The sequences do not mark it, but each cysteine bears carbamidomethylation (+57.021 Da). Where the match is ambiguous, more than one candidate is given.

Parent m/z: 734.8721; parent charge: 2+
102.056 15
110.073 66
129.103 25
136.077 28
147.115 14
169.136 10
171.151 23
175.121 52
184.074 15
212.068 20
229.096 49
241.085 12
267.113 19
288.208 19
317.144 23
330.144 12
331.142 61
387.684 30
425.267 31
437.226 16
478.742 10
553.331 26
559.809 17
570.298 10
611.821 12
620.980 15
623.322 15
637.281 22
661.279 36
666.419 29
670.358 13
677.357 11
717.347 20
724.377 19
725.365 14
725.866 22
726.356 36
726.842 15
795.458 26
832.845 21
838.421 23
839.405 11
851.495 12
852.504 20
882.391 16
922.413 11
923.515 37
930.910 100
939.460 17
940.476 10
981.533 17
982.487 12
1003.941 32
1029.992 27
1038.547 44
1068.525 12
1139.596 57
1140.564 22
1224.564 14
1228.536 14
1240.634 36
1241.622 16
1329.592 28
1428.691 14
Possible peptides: {"NNTTDQELQHIR": "99%"}
Mods: none
Chemical formula: C59H97N21O23
Theoretical neutral mass: 1467.7066 Da
Precursor mass error: +15.7 ppm
Share of listed intensity explained: 39%
Backbone bonds with an ion: 10 of 11
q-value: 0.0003
Species: Homo sapiens
Neutral mass: 1467.730 Da
Peptide ends: one end was not made by the enzyme
Peak identities:
175.121 → y1
288.208 → y2
425.267 → y3
553.331 → y4
666.419 → y5
795.458 → y6
923.515 → y7
1038.547 → y8
1139.596 → y9
570.298 → y9²⁺
1240.634 → y10
229.096 → b2
330.144 → b3
611.821 → y10-H2O²⁺
212.068 → b2-NH3
725.866 → precursor-H2O²⁺
726.356 → precursor-NH3²⁺
102.056 → Imm-E
110.073 → Imm-H

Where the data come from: The sample was taken from Homo sapiens. The sample: strain: HK-2; material: cells; treatment: sodium oxalate. Protease used: trypsin. The instrument in this experiment was Q Exactive; ions were fragmented by HCD.